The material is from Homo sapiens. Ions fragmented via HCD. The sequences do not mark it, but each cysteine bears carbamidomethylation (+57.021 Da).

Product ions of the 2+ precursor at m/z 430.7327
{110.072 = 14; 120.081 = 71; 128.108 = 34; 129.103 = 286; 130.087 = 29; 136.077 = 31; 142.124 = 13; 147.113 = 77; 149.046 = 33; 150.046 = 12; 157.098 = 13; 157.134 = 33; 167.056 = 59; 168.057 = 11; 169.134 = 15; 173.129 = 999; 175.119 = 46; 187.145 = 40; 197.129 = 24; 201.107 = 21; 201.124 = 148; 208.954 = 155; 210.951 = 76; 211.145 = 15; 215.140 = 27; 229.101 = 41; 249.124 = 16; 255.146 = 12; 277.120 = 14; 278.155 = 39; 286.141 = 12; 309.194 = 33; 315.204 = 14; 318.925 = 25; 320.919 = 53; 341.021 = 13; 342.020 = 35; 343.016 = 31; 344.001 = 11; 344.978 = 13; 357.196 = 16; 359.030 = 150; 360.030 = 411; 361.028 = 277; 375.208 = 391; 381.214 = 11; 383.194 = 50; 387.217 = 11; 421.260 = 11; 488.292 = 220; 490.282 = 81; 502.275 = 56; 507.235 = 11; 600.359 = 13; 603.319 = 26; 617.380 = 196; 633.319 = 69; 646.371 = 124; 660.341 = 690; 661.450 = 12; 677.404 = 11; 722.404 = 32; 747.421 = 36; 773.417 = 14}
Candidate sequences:
1. SLGDLPMK - 0.99
Modified residues: none; Chemical formula: C37H65N9O12S; Theoretical neutral mass: 859.4473 Da; Intensity explained: 55%; Protein's organism: Homo sapiens; Order not shown by the fragments: none
Fragment ions:
* 129.103 = y1-H2O
* 130.087 = y1-NH3
* 147.113 = y1
* 173.129 = a2
* 201.107 = internal PM-CO
* 201.124 = b2
* 211.145 = internal LP
* 229.101 = internal PM
* 278.155 = y2
* 286.141 = internal LGD
* 357.196 = y3-H2O
* 375.208 = y3
* 383.194 = internal GDLP
* 387.217 = y7(2+)
* 488.292 = y4
* 603.319 = y5
* 660.341 = y6